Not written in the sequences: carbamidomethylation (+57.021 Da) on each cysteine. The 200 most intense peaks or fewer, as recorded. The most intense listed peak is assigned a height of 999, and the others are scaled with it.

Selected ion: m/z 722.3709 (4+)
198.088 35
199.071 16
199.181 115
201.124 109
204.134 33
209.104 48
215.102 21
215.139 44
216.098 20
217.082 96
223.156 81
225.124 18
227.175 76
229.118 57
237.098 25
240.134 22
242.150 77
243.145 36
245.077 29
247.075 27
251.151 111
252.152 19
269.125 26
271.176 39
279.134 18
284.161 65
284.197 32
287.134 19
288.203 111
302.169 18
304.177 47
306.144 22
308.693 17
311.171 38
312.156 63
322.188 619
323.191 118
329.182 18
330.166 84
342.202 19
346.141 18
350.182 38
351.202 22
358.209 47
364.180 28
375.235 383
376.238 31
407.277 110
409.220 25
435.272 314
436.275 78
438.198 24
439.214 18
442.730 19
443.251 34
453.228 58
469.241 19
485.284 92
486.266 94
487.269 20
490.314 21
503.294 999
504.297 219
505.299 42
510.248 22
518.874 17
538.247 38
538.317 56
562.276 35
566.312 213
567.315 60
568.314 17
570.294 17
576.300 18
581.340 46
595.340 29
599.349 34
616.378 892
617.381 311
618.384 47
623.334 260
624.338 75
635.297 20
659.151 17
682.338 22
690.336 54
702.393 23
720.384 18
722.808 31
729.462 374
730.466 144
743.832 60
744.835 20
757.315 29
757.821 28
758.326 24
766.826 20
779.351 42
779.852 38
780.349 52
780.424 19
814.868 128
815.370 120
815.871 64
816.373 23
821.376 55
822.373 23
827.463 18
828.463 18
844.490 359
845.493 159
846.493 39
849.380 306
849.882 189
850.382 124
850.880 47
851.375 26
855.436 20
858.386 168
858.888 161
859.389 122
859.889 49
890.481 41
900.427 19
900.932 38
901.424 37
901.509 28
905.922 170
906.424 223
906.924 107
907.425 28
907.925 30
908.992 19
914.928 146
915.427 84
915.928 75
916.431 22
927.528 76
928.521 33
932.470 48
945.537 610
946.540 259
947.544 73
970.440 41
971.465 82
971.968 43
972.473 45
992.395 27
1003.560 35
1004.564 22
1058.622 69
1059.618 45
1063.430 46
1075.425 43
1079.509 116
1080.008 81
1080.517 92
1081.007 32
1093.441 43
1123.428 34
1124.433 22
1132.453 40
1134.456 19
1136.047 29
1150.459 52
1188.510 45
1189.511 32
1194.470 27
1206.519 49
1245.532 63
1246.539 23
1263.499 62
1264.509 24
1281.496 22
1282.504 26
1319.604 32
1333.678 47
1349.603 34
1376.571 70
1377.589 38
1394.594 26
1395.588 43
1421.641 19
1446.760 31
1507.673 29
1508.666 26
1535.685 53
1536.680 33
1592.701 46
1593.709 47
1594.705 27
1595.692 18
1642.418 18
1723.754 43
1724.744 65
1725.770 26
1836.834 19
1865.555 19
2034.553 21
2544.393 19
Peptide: IAHIMGPPDQCEHAASIITDLLQSIR
Assignment confidence: confident, 99%
Elemental formula: C124H204N36O39S2 | Theoretical neutral mass: 2885.4528 Da | Precursor mass error: +0.6 ppm | Order taken from the database: I1-H3, Q10-E12, I25-R26
Fragment ions: y2 (288.20) | y3 (375.24) | y4 (503.29) | y5 (616.38) | y5++ (308.69) | y6 (729.46) | y7 (844.49) | y8 (945.54) | y9 (1058.62) | b3 (322.19) | b4 (435.27) | b5 (566.31) | b6 (623.33) | b7 (720.38) | b8++ (409.22) | b9 (932.47) | b12 (1349.60) | b13++ (743.83) | b14++ (779.35) | b15++ (814.87) | b16++ (858.39) | b17++ (914.93) | b18++ (971.47) | b20++ (1079.51) | b21++ (1136.05) | y2-NH3 (271.18) | y3-NH3 (358.21) | y4-H2O (485.28) | y4-NH3 (486.27) | y4-H2O++ (243.15) | y5-NH3 (599.35) | y7-NH3 (827.46) | y8-H2O (927.53) | b3-H2O (304.18) | b16-H2O++ (849.38) | b17-H2O++ (905.92) | a4 (407.28) | a5 (538.32) | a6 (595.34) | internal-QS-H2O (198.09) | internal-TD-H2O (199.07) | internal-II-CO (199.18) | internal-SI (201.12) | internal-AH (209.10) | internal-IT (215.14) | internal-QS (216.10) | internal-TD (217.08) | internal-HI-CO (223.16) | internal-II (227.18) | internal-DL (229.12) | internal-LQ (242.15) | internal-HI (251.15) | internal-LQS-H2O (311.17) | internal-ITD-H2O (312.16) | internal-LQS (329.18) | internal-ITD (330.17) | internal-DLL (342.20) | internal-PPDQ (438.20) | internal-HIMG (439.21) | internal-IITD (443.25) | internal-AHIM (453.23) | internal-HI iso1 (252.15) | b3 iso1 (323.19) | y3 iso1 (376.24) | b4 iso1 (436.28) | y4-NH3 iso1 (487.27) | y4 iso1 (504.30) | y4 iso2 (505.30) | b5 iso1 (567.32) | b5 iso2 (568.31) | y5 iso1 (617.38) | y5 iso2 (618.38) | b6 iso1 (624.34) | y6 iso1 (730.47) | b14++ iso1 (779.85) | b14++ iso2 (780.35) | b15++ iso1 (815.37) | b15++ iso2 (815.87) | b15++ iso3 (816.37) | y7-NH3 iso1 (828.46) | y7 iso1 (845.49) | y7 iso2 (846.49) | b16-H2O++ iso1 (849.88) | b16-H2O++ iso2 (850.38) | b16-H2O++ iso3 (850.88) | b16++ iso1 (858.89) | b16++ iso2 (859.39) | b16++ iso3 (859.89) | b17-H2O++ iso1 (906.42) | b17-H2O++ iso2 (906.92) | b17-H2O++ iso3 (907.43) | b17++ iso1 (915.43) | b17++ iso2 (915.93) | b17++ iso3 (916.43) | y8 iso1 (946.54) | y8 iso2 (947.54) | b18++ iso1 (971.97) | b18++ iso2 (972.47) | y9 iso1 (1059.62) | b20++ iso1 (1080.01) | b20++ iso2 (1080.52)

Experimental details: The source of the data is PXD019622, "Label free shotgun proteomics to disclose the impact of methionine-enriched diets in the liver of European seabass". Sample source (organism): Dicentrarchus labrax. Liver protein extracted in urea/thiourea/CHAPS, 2-D cleanup, SP3 preparation, Trypsin/LysC digestion; nanoLC on 50 cm C18 EASY-Spray column coupled to Q Exactive, positive DDA top-10 HCD; TOP3 precursor-intensity label-free quantification. enzyme=trypsin. The data come from Q Exactive.